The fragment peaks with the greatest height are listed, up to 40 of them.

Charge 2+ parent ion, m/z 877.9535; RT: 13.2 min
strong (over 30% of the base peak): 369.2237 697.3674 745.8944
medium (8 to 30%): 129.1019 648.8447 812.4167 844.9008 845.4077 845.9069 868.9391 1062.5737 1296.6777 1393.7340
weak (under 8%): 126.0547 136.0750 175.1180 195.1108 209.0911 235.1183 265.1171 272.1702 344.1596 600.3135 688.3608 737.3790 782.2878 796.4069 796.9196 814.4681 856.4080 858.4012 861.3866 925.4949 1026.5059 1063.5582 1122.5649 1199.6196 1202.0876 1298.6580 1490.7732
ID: YTPPPHHLGKEEPRP, secure
Modified residues: none | Theoretical neutral mass: 1753.8900 Da | Precursor mass error: +1.4 ppm | Matched intensity: 71% | Order taken from the database: G9-E12, R14-P15
Interpreted peaks: 136.0750 -> imm Y | 195.1108 -> int(PP) | 235.1183 -> int(PH) | 265.1171 -> b2 | 272.1702 -> y2 | 344.1596 -> b3-H2O | 369.2237 -> y3 | 600.3135 -> y10++ | 648.8447 -> y11++ | 688.3608 -> y12-H2O++ | 697.3674 -> y12++ | 737.3790 -> y13-NH3++ | 745.8944 -> y13++ | 796.4069 -> y14++ | 812.4167 -> y7 | 868.9391 -> precursor-H2O++ | 925.4949 -> y8 | 1062.5737 -> y9 | 1199.6196 -> y10 | 1296.6777 -> y11 | 1393.7340 -> y12 | 1490.7732 -> y13

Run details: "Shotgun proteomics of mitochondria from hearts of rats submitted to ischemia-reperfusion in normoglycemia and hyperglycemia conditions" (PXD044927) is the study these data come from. The sample was prepared from Rattus norvegicus. Study of how hyperglycemia affects heart sensitivity to ischemia-reperfusion. Isolated rat hearts were perfused ex vivo with normoglycemic or hyperglycemic Krebs-Henseleit buffer and submitted to ischemia-reperfusion, and cardiac mitochondria were analysed by label-free shotgun proteomics. Conditions of this sample: material: cardiac mitochondria; treatment: ex vivo ischemia-reperfusion; medium: hyperglycemic Krebs-Henseleit buffer. Peptides were generated by digestion with trypsin. Instrument for these spectra: Q Exactive HF.